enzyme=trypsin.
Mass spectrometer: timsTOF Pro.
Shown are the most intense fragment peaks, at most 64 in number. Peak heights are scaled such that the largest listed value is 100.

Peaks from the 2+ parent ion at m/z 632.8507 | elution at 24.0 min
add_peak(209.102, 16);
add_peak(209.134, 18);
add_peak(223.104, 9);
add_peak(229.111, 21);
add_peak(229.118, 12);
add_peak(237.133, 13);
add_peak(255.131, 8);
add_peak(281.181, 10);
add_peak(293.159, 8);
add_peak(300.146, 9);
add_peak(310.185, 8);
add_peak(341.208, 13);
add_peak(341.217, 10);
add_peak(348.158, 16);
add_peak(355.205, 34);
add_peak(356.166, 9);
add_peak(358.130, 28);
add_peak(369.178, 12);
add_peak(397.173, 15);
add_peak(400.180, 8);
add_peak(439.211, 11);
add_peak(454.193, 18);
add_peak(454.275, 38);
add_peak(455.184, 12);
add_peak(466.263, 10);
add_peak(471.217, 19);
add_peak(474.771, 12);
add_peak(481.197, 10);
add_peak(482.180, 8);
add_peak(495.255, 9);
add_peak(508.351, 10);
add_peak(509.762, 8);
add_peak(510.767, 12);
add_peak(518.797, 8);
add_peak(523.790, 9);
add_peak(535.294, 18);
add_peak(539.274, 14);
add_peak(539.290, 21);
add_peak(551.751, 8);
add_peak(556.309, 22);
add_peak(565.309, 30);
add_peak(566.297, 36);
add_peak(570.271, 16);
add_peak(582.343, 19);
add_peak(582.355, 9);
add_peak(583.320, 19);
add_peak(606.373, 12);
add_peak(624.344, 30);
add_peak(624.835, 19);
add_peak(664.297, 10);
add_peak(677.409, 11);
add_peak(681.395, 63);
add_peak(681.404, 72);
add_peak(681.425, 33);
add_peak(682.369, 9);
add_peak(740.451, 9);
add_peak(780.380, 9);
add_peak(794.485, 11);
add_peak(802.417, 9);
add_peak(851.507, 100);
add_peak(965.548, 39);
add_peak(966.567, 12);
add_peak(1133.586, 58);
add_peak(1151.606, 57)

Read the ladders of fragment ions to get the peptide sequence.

The precursor ion at m/z 632.8507 carries charge 2+, so its neutral mass is 1263.687 Da.

y series, read from the C-terminus, starting from water plus a proton (19.018):
y ion 355.205: +336.187 = a stretch that the mass alone does not identify
y ion 454.275: +99.070 = V
y ion 582.343: +128.068 = Q
y ion 681.404: +99.061 = V
y ion 794.485: +113.081 = L/I
y ion 851.507: +57.022 = G
y ion 965.548: +114.041 = N
y ion 1151.606: +186.058 = possibly A + D, or E + G
Difference between MH+ and the last y ion: 113.09 = L/I

b series, read from the N-terminus, beginning at a proton (1.007):
b2 229.118: +228.111 = possibly D + L/I, or E + V, or M + P
b ion 471.217: +242.099 = possibly N + Q

Joining the ladders at b 229.118 and y 1151.606: 115.02 = D
Joining the ladders at b 229.118 and y 965.548: 71.04 = A

From these steps alone: LDANGLVQV{336.187}. L = Leu or Ile.

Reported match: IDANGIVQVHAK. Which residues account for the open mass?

The gap of 336.187 is HAK, calculated 336.191.
The whole peptide comes to 1263.694 Da, against 1263.687 measured.

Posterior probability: 99%
Ion assignments:
int(HA): 209.102
b2: 229.118
int(VH): 237.133
y6^2: 341.208
int(IVQ): 341.217
y3: 355.205
b4-17: 397.173
b5-17: 454.193
y4: 454.275
b5: 471.217
y9-17^2: 474.771
y10^2: 518.797
y5-17: 565.309
b6-18: 566.297
y5: 582.343
precursor-17^2: 624.344
y6: 681.404
y7: 794.485
y8: 851.507
y9: 965.548
y11-18: 1133.586
y11: 1151.606